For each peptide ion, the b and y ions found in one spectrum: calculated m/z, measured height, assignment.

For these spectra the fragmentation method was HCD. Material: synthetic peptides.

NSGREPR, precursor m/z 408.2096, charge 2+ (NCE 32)
175.119|0.21 = y(1)
202.082|0.05 = b(2)
272.172|1.00 = y(2)
279.161|0.01 = y(4)(2+)
307.672|0.02 = y(5)(2+)
351.188|0.03 = y(6)(2+)
401.214|0.04 = y(3)
415.205|0.17 = b(4)
544.247|0.40 = b(5)
614.337|0.02 = y(5)
641.300|0.03 = b(6)

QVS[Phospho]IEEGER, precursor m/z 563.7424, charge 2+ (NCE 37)
175.119|0.29 = y(1)
228.134|0.03 = b(2)
304.162|0.03 = y(2)
361.183|0.38 = y(3)
490.226|0.44 = y(4)
619.268|1.00 = y(5)
732.352|0.20 = y(6)
899.351|0.03 = y(7)

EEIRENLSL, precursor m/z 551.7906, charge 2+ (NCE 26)
132.102|0.34 = y(1)
219.134|0.89 = y(2)
259.092|0.10 = b(2)
332.218|0.03 = y(3)
372.177|0.02 = b(3)
386.185|0.08 = b(6)(2+)
442.727|0.14 = b(7)(2+)
486.243|0.19 = b(8)(2+)
528.278|0.02 = b(4)
657.320|0.03 = b(5)
731.405|0.11 = y(6)
771.363|0.35 = b(6)
844.489|0.16 = y(7)
884.447|1.00 = b(7)
971.479|0.41 = b(8)

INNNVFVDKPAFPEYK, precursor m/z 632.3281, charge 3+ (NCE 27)
147.113|0.08 = y(1)
228.134|0.22 = b(2)
310.176|0.24 = y(2)
342.177|0.04 = b(3)
426.219|0.13 = y(7)(2+)
456.220|0.04 = b(4)
490.266|0.09 = y(8)(2+)
536.271|0.29 = y(4)
547.779|0.07 = y(9)(2+)
555.289|0.07 = b(5)
597.314|0.11 = y(10)(2+)
670.848|0.57 = y(11)(2+)
683.340|0.06 = y(5)
702.357|0.02 = b(6)
720.382|0.20 = y(12)(2+)
754.377|0.04 = y(6)
777.404|0.20 = y(13)(2+)
801.425|0.02 = b(7)
834.425|0.74 = y(14)(2+)
851.430|0.46 = y(7)
874.936|0.04 = b(15)(2+)
891.446|1.00 = y(15)(2+)
916.452|0.01 = b(8)
979.525|0.07 = y(8)
1094.552|0.13 = y(9)
1193.620|0.08 = y(10)
1340.688|0.15 = y(11)
1359.706|0.02 = b(12)
1439.757|0.02 = y(12)

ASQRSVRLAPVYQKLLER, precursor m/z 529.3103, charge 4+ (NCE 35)
159.076|0.02 = b(2)
175.119|0.29 = y(1)
265.668|0.01 = y(4)(2+)
287.135|0.03 = b(3)
304.162|0.10 = y(2)
315.172|0.01 = b(6)(2+)
323.858|0.06 = b(9)(3+)
329.716|0.08 = y(5)(2+)
393.222|0.05 = b(7)(2+)
417.246|0.45 = y(3)
449.764|0.03 = b(8)(2+)
475.277|0.03 = y(7)(2+)
485.283|0.46 = b(9)(2+)
524.811|0.03 = y(8)(2+)
528.970|0.06 = b(14)(3+)
530.330|0.78 = y(4)
533.809|0.06 = b(10)(2+)
558.002|0.02 = y(14)(3+)
566.665|0.11 = b(15)(3+)
573.338|0.05 = y(9)(2+)
583.344|1.00 = b(11)(2+)
629.337|0.01 = b(6)
647.374|0.02 = b(17)(3+)
658.425|0.38 = y(5)
664.875|0.64 = b(12)(2+)
728.905|0.38 = b(13)(2+)
786.483|0.11 = y(6)
792.952|0.09 = b(14)(2+)
949.547|0.03 = y(7)

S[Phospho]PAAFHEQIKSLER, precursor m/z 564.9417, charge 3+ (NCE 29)
175.119|0.05 = y(1)
265.058|0.03 = b(2)
304.162|0.02 = y(2)
316.690|0.02 = y(5)(2+)
336.096|0.05 = b(3)
417.246|0.02 = y(3)
437.261|0.01 = y(7)(2+)
501.783|0.05 = y(8)(2+)
504.278|0.16 = y(4)
570.312|0.21 = y(9)(2+)
632.373|0.10 = y(5)
643.846|0.22 = y(10)(2+)
679.365|1.00 = y(11)(2+)
714.883|0.30 = y(12)(2+)
745.457|0.05 = y(6)
763.410|0.11 = y(13)(2+)
873.515|0.03 = y(7)
1002.558|0.05 = y(8)

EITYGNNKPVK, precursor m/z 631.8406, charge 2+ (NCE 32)
147.113|0.21 = y(1)
243.134|0.35 = b(2)
246.181|0.03 = y(2)
343.234|0.36 = y(3)
344.182|0.13 = b(3)
378.722|0.08 = y(7)(2+)
460.253|0.27 = y(8)(2+)
471.329|0.09 = y(4)
510.777|0.67 = y(9)(2+)
567.319|0.08 = y(10)(2+)
585.372|0.06 = y(5)
678.309|0.08 = b(6)
699.415|0.10 = y(6)
756.436|0.90 = y(7)
792.352|0.01 = b(7)
919.500|0.57 = y(8)
1020.547|1.00 = y(9)
1116.568|0.02 = b(10)
1133.631|0.01 = y(10)

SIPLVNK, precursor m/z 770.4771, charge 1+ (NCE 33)
147.113|0.05 = y(1)
201.123|0.03 = b(2)
261.156|0.33 = y(2)
298.176|0.12 = b(3)
360.224|0.26 = y(3)
411.260|0.09 = b(4)
473.308|0.03 = y(4)
510.329|0.04 = b(5)
570.361|1.00 = y(5)

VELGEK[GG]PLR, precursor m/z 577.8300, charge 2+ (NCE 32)
175.119|0.10 = y(1)
229.118|0.65 = b(2)
288.203|0.02 = y(2)
314.200|0.02 = y(4)(2+)
342.202|0.03 = b(3)
378.722|0.04 = y(5)(2+)
385.256|0.35 = y(3)
399.224|0.02 = b(4)
407.233|0.12 = y(6)(2+)
463.775|0.35 = y(7)(2+)
490.774|0.01 = b(8)(2+)
627.394|0.32 = y(4)
756.436|0.17 = y(5)
770.404|0.02 = b(6)
813.458|1.00 = y(6)
926.542|0.84 = y(7)
980.541|0.01 = b(8)
1055.584|0.15 = y(8)

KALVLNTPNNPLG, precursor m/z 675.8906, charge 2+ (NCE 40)
189.123|0.24 = y(2)
200.139|0.14 = b(2)
286.176|1.00 = y(3)
313.223|0.32 = b(3)
400.219|0.06 = y(4)
412.292|0.62 = b(4)
525.376|0.42 = b(5)
533.306|0.07 = b(10)(2+)
611.315|0.05 = y(6)
639.419|0.18 = b(6)
740.466|0.57 = b(7)
951.562|0.34 = b(9)
1065.605|0.36 = b(10)

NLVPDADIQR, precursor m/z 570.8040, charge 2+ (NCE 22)
228.134|0.33 = b(2)
327.203|0.59 = b(3)
407.706|0.12 = y(7)(2+)
457.241|0.10 = y(8)(2+)
602.326|0.02 = y(5)
814.405|1.00 = y(7)
913.474|0.08 = y(8)